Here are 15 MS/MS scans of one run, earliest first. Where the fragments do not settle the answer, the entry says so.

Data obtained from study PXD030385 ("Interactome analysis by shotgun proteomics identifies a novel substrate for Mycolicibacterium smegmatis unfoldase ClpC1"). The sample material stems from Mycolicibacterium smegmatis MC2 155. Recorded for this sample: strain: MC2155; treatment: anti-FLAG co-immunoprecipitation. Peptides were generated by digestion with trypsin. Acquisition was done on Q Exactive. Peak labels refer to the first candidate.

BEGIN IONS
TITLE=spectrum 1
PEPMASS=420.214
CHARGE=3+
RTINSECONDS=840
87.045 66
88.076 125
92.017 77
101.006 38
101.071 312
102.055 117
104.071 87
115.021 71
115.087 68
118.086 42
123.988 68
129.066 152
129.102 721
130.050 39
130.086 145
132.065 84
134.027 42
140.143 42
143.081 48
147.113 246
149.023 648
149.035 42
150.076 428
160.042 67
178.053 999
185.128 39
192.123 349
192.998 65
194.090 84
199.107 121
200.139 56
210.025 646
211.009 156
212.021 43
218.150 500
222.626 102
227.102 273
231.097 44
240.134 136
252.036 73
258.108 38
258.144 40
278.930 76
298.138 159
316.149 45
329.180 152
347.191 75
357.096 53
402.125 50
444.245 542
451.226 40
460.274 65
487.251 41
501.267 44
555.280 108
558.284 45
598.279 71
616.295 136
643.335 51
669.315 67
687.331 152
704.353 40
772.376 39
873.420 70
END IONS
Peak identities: 147.113 -> y1 +K, 218.150 -> y2 +A, 347.191 -> y3 +E, 444.245 -> y4 +P, 222.626 -> y4++, 643.335 -> y6 +AQ, 772.376 -> y7 +E, 501.267 -> y9++ +KT, 129.066 -> b2 +AG, 258.108 -> b3 +E, 487.251 -> b5 +KT, 616.295 -> b6 +E, 687.331 -> b7 +A, 129.102 -> y1-H2O, 130.086 -> y1-NH3, 200.139 -> y2-H2O, 329.180 -> y3-H2O, 555.280 -> y5-NH3, 598.279 -> b6-H2O, 669.315 -> b7-H2O, 101.071 -> a2, 298.138 -> internal PEA, 102.055 -> imm(E)
Top hit: AGEKTEAQPEAK
Reliability: 99%
Lower-ranked matches: n/a
Monoisotopic mass: 1257.6201 Da
Matched intensity: 42%

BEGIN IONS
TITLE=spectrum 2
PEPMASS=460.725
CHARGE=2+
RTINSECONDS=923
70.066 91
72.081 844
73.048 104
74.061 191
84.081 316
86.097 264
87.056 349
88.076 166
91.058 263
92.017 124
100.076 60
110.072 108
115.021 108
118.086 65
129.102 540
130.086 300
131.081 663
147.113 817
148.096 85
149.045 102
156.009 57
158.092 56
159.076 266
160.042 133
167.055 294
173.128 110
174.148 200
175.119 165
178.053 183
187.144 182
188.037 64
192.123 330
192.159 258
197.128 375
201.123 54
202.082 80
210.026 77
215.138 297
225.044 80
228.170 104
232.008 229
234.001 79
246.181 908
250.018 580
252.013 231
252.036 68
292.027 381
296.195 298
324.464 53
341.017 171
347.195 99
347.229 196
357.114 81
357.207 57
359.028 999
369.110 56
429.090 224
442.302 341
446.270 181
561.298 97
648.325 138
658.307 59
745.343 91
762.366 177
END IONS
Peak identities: 175.119 -> y1 +R, 446.270 -> y4 +VAT, 561.298 -> y5 +D, 648.325 -> y6 +S, 762.366 -> y7 +N, 159.076 -> b2 +SA, 158.092 -> y1-NH3, 745.343 -> y7-NH3, 131.081 -> a2, 72.081 -> imm(V), 74.061 -> imm(T), 87.056 -> imm(N)
Top hit: SANSDVATR
Reliability: 90%
Lower-ranked matches: n/a
Monoisotopic mass: 919.4359 Da
Matched intensity: 22%

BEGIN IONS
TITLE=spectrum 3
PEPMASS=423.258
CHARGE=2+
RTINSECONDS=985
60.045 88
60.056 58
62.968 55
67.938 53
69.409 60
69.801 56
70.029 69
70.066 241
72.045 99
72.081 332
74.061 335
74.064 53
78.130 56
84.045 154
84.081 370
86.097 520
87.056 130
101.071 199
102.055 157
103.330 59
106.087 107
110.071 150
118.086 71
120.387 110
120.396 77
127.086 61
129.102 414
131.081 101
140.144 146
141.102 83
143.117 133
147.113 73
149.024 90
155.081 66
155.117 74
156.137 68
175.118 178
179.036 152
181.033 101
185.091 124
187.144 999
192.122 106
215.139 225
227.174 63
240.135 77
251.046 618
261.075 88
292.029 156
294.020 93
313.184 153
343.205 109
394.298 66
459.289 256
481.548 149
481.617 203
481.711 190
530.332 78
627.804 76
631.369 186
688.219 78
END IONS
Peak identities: 147.113 -> y1 +K, 459.289 -> y4 +PSK, 530.332 -> y5 +A, 631.369 -> y6 +T, 215.139 -> b2 +TL, 129.102 -> y1-H2O, 74.061 -> a1, 187.144 -> a2, 313.184 -> internal PSK, 60.045 -> imm(S), 70.066 -> imm(P), 84.081 -> imm(K-NH3), 86.097 -> imm(L/I)
Top hit: TLTAPSKK
Reliability: 60%
Lower-ranked matches: n/a

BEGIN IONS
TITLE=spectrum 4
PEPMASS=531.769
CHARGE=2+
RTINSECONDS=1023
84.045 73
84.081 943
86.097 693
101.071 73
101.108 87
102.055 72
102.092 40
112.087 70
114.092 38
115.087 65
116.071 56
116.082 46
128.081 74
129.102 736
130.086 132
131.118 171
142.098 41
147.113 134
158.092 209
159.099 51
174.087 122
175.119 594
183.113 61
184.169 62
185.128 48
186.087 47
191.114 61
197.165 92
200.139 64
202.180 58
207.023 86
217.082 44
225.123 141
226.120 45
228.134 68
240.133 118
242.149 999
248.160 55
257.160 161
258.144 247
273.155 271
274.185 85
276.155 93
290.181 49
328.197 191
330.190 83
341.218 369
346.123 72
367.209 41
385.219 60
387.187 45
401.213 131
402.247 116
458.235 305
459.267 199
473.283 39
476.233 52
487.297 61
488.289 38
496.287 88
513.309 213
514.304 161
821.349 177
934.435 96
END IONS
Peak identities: 147.113 -> y1 +K, 276.155 -> y2 +E, 476.233 -> y4 +AE, 821.349 -> y7 +SEE, 934.435 -> y8 +L, 129.102 -> y1-H2O, 130.086 -> y1-NH3, 258.144 -> y2-H2O, 387.187 -> y3-H2O, 101.108 -> a1, 84.045 -> imm(E-H2O), 84.081 -> imm(K-NH3), 86.097 -> imm(L/I), 102.055 -> imm(E)
Top hit: KLSEEAEEK
Reliability: 90%
Lower-ranked matches: n/a
Monoisotopic mass: 1061.5241 Da
Matched intensity: 36%

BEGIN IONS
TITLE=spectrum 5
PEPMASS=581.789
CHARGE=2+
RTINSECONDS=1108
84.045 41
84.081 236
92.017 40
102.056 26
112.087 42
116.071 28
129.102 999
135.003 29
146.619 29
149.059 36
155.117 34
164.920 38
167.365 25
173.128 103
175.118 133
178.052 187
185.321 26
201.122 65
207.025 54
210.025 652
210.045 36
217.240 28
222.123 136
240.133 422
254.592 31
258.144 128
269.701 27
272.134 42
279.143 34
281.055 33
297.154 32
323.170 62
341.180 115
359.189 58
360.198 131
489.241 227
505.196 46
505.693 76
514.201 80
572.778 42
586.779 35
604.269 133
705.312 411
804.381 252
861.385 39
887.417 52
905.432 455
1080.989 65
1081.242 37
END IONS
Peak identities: 175.118 -> y1 +R, 360.198 -> y3 +AN, 489.241 -> y4 +E, 604.269 -> y5 +D, 705.312 -> y6 +T, 804.381 -> y7 +V, 905.432 -> y8 +T, 258.144 -> b2 +EK, 359.189 -> b3 +T, 272.134 -> y2-NH3, 887.417 -> y8-H2O, 240.133 -> b2-H2O, 341.180 -> b3-H2O, 102.056 -> a1, 572.778 -> p-H2O++, 173.128 -> internal TV-CO, 201.122 -> internal TV, 84.045 -> imm(E-H2O), 84.081 -> imm(K-NH3), 112.087 -> imm(R-NH3)
Top hit: EKTVTDEANR
Reliability: 99%
Lower-ranked matches: n/a
Monoisotopic mass: 1161.5626 Da
Matched intensity: 51%

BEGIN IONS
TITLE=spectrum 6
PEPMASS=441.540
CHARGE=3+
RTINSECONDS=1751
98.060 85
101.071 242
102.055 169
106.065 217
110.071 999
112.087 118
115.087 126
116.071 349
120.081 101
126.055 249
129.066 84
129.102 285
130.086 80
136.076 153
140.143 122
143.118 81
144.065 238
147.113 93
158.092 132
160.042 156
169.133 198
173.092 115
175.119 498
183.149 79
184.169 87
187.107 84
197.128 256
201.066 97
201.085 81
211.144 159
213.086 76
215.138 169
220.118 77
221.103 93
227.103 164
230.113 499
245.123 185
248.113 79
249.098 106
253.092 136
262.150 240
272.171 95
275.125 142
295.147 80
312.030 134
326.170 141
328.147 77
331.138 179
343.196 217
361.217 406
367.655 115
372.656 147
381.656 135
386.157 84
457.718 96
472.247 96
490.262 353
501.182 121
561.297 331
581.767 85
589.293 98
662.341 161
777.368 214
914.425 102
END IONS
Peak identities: 175.119 -> y1 +R, 262.150 -> y2 +S, 361.217 -> y3 +V, 490.262 -> y4 +E, 561.297 -> y5 +A, 662.341 -> y6 +T, 777.368 -> y7 +D, 914.425 -> y8 +H, 457.718 -> y8++, 144.065 -> b1 +(+42.01)-T, 331.138 -> b5++, 381.656 -> b6++ +T, 158.092 -> y1-NH3, 245.123 -> y2-NH3, 472.247 -> y4-H2O, 581.767 -> y10-NH3++, 372.656 -> b6-H2O++, 116.071 -> a1, 173.092 -> internal TA, 187.107 -> internal VS, 201.085 -> internal AE, 253.092 -> internal HD, 275.125 -> internal HH, 101.071 -> imm(Q), 102.055 -> imm(E), 110.071 -> imm(H), 112.087 -> imm(R-NH3)
Top hit: (+42.01)-TQHHDTAEVSR
Reliability: 99%
Lower-ranked matches: n/a
Monoisotopic mass: 1321.6011 Da
Matched intensity: 54%

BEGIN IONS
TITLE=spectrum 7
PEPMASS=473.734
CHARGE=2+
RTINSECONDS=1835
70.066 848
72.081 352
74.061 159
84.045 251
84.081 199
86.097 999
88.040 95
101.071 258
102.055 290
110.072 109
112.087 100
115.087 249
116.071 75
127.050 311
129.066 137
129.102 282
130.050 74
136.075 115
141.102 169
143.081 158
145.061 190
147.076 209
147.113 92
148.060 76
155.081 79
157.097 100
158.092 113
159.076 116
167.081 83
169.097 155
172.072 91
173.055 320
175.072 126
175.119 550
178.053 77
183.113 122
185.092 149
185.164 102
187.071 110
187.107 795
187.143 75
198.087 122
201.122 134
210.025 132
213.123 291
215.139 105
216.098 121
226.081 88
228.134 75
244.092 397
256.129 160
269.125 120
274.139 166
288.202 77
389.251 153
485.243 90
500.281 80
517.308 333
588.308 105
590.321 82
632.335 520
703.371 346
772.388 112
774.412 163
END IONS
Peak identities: 175.119 -> y1 +R, 288.202 -> y2 +I, 389.251 -> y3 +T, 517.308 -> y4 +Q, 632.335 -> y5 +D, 703.371 -> y6 +A, 774.412 -> y7 +A, 173.055 -> b2 +GD, 244.092 -> b3 +A, 158.092 -> y1-NH3, 500.281 -> y4-NH3, 226.081 -> b3-H2O, 145.061 -> a2, 216.098 -> a3, 74.061 -> imm(T), 84.045 -> imm(Q-NH3), 86.097 -> imm(L/I), 88.040 -> imm(D), 101.071 -> imm(Q), 112.087 -> imm(R-NH3)
Top hit: GDAADQTIR
Reliability: 99%
Lower-ranked matches: n/a
Monoisotopic mass: 945.4516 Da
Matched intensity: 41%

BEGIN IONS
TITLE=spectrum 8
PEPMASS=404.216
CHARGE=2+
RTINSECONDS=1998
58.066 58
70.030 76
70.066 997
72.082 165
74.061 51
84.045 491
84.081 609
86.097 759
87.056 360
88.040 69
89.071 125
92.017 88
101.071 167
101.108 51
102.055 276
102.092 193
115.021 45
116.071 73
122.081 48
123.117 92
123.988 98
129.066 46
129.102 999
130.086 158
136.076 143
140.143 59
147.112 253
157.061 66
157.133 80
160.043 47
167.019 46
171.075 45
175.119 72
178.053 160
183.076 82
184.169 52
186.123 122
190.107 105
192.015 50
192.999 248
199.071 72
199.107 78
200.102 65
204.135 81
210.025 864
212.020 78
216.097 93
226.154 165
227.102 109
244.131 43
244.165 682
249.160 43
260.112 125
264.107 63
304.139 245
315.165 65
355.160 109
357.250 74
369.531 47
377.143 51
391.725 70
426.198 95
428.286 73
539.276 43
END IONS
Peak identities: none made
Top hit: not identified

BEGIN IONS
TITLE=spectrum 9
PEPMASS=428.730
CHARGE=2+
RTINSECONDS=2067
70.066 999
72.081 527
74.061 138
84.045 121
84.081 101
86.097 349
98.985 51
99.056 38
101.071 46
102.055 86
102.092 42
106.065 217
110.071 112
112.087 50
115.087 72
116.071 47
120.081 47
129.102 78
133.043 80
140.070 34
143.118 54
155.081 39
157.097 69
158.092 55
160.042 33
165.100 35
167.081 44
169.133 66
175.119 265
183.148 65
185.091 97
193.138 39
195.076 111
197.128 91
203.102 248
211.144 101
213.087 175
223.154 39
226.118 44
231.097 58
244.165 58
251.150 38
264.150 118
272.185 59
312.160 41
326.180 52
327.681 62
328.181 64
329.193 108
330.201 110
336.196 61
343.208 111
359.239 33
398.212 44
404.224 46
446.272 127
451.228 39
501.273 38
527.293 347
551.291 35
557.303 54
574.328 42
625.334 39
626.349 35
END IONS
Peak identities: none made
Top hit: none found

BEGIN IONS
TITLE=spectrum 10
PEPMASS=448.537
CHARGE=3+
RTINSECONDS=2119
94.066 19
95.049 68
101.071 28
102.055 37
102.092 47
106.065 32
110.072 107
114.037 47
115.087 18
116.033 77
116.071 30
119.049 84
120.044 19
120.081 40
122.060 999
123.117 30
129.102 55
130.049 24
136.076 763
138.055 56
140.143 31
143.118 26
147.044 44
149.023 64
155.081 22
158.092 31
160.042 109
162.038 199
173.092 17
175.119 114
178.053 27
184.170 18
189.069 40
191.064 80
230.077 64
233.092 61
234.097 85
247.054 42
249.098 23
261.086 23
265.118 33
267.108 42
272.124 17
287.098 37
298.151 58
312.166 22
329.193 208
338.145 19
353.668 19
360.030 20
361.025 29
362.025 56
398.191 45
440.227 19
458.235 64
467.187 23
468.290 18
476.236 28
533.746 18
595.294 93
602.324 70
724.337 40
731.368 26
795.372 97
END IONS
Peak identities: 175.119 -> y1 +R, 329.193 -> y3 +PG, 458.235 -> y4 +E, 595.294 -> y5 +H, 298.151 -> y5++, 724.337 -> y6 +E, 795.372 -> y7 +A, 398.191 -> y7++, 476.236 -> y9++ +GV, 533.746 -> y10++ +D, 158.092 -> y1-NH3, 312.166 -> y3-NH3, 440.227 -> y4-H2O, 353.668 -> y6-H2O++, 261.086 -> b2-NH3, 272.124 -> internal DGV, 287.098 -> internal NDG, 338.145 -> internal AEH, 467.187 -> internal AEHE, 102.055 -> imm(E), 110.072 -> imm(H), 136.076 -> imm(Y)
Top hit: YNDGVAEHEPGR
Reliability: 99%
Lower-ranked matches: n/a
Monoisotopic mass: 1342.5902 Da
Matched intensity: 39%

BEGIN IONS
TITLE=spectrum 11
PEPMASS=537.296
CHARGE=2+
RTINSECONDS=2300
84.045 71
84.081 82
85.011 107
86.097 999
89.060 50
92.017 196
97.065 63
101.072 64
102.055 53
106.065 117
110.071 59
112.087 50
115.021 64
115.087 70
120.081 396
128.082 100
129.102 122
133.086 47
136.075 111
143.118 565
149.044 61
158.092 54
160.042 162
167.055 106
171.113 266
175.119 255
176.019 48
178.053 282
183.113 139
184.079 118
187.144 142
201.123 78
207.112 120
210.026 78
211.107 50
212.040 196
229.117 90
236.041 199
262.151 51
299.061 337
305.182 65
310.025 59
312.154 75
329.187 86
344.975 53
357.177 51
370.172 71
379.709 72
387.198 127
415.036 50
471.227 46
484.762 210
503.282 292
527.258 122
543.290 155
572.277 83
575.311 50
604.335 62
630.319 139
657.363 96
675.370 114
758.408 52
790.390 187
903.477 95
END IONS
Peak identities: 305.182 -> y3 +GTK, 503.282 -> y5 +PT, 604.335 -> y6 +T, 675.370 -> y7 +A, 790.390 -> y8 +D, 903.477 -> y9 +I, 171.113 -> b2 +AV, 129.102 -> y1-H2O, 657.363 -> y7-H2O, 143.118 -> a2, 357.177 -> internal TPTG, 84.081 -> imm(K-NH3), 86.097 -> imm(L/I)
Top hit: AVIDATPTGTK
Reliability: 95%
Lower-ranked matches: n/a
Monoisotopic mass: 1072.5764 Da
Matched intensity: 35%

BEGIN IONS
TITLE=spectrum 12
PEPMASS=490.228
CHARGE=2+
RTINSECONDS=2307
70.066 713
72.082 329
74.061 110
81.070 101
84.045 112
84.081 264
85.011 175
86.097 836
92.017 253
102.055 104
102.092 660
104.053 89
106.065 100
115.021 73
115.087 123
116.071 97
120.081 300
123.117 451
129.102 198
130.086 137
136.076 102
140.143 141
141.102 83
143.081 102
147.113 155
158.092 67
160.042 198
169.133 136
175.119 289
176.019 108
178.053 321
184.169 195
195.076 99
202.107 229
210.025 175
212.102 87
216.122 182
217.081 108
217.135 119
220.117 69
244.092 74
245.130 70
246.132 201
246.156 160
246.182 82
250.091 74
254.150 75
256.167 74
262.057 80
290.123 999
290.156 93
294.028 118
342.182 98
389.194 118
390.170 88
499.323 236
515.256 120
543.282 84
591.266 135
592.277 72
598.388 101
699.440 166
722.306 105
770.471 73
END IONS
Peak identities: 175.119 -> y1 +R, 246.156 -> y2 +A, 515.256 -> y5 +GPD, 217.081 -> b2 +TD, 158.092 -> y1-NH3, 74.061 -> a1, 70.066 -> imm(P), 120.081 -> imm(F)
Top hit: TDTFGPDAR
Reliability: 60%
Lower-ranked matches: n/a

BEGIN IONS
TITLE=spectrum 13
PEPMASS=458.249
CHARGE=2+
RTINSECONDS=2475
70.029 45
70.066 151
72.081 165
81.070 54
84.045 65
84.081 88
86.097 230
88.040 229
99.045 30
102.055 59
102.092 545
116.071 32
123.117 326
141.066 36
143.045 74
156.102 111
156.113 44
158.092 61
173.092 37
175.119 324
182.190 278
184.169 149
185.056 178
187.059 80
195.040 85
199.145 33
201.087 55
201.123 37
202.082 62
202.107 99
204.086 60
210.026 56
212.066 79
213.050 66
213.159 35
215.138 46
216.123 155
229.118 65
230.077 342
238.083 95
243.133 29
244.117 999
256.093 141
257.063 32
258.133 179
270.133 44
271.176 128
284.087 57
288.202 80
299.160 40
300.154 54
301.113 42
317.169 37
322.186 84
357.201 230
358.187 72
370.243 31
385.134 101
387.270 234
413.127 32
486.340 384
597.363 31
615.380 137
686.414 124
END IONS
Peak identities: 175.119 -> y1 +R, 288.202 -> y2 +L, 387.270 -> y3 +V, 486.340 -> y4 +V, 615.380 -> y5 +E, 686.414 -> y6 +A, 230.077 -> b2 +DN, 301.113 -> b3 +A, 158.092 -> y1-NH3, 271.176 -> y2-NH3, 370.243 -> y3-NH3, 212.066 -> b2-H2O, 213.050 -> b2-NH3, 284.087 -> b3-NH3, 413.127 -> b4-NH3, 88.040 -> a1, 202.082 -> a2, 300.154 -> internal AEV, 72.081 -> imm(V), 84.045 -> imm(E-H2O), 86.097 -> imm(L/I), 102.055 -> imm(E)
Top hit: DNAEVVLR
Reliability: 98%
Lower-ranked matches: n/a
Monoisotopic mass: 914.4821 Da
Matched intensity: 37%

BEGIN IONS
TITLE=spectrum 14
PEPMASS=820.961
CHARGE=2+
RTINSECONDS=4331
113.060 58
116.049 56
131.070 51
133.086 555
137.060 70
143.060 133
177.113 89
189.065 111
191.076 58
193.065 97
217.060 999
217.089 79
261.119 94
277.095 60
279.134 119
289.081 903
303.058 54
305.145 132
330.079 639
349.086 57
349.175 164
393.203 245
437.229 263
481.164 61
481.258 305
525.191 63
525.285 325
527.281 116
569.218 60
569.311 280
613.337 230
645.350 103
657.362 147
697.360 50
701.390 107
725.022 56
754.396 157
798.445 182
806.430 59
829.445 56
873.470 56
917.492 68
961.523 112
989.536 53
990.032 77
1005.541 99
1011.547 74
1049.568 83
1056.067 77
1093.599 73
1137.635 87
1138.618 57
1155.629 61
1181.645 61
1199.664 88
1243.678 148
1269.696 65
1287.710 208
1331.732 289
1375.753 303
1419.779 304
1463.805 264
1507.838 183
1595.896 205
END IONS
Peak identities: none made
Top hit: unknown

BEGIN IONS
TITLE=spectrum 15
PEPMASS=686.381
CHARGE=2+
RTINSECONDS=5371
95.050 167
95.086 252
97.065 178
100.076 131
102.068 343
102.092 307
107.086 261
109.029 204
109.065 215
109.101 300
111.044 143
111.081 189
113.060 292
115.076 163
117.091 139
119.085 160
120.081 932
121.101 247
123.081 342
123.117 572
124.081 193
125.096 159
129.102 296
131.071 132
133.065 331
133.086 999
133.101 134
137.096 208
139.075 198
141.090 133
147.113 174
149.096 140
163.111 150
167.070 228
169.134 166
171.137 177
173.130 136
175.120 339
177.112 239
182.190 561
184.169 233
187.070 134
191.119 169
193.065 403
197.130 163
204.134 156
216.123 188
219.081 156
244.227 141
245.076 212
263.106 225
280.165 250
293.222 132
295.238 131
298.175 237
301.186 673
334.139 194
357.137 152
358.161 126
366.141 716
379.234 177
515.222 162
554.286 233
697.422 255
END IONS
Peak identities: 147.113 -> y1 +K, 204.134 -> y2 +G, 301.186 -> y3 +P, 697.422 -> y7, 334.139 -> b3 +FAD, 129.102 -> y1-H2O, 191.119 -> a2, 120.081 -> imm(F)
Top hit: FADELVPVTVPGK
Reliability: 35%
Lower-ranked matches: n/a